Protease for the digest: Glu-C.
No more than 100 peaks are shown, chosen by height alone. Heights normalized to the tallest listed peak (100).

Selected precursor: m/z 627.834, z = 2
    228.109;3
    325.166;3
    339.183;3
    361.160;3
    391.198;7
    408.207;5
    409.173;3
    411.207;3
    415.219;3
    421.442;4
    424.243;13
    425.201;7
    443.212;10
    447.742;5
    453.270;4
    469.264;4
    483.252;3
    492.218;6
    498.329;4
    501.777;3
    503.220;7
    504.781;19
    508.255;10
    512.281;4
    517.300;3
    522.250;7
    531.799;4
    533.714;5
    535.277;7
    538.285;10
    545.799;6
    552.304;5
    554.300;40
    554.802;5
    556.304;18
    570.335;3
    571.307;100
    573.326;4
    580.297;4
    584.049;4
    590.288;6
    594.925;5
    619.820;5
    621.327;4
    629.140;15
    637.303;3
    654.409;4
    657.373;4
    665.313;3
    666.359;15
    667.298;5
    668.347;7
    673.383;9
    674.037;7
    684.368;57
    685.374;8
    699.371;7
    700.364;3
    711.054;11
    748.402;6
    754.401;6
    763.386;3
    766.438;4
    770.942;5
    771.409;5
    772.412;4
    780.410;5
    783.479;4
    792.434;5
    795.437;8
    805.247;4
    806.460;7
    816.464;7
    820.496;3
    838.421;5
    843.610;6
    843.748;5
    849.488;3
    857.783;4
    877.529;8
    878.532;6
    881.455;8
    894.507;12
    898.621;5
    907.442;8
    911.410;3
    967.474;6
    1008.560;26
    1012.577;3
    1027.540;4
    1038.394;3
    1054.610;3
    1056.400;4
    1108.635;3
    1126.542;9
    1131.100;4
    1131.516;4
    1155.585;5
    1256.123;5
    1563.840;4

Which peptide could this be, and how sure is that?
{"NQSLLQPLNVE": "99%"}

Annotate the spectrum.
571.307 -> y5, 699.371 -> y6, 1012.577 -> y9, 556.304 -> b5, 684.368 -> b6, 894.507 -> b8, 1008.560 -> b9, 795.437 -> y7-NH3, 666.359 -> b6-H2O, 685.374 -> b6 iso1

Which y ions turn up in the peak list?
y5, y6 and y9.

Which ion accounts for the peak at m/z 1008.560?
The ion b9 gives the peak at m/z 1008.560; it corresponds to the first 9 residues (NQSLLQPLN), charge 1+.

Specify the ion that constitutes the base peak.
Ion: y5. m/z: 571.307. Corresponds to the last 5 residues (PLNVE), charge 1+.

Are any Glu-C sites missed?
No site was missed.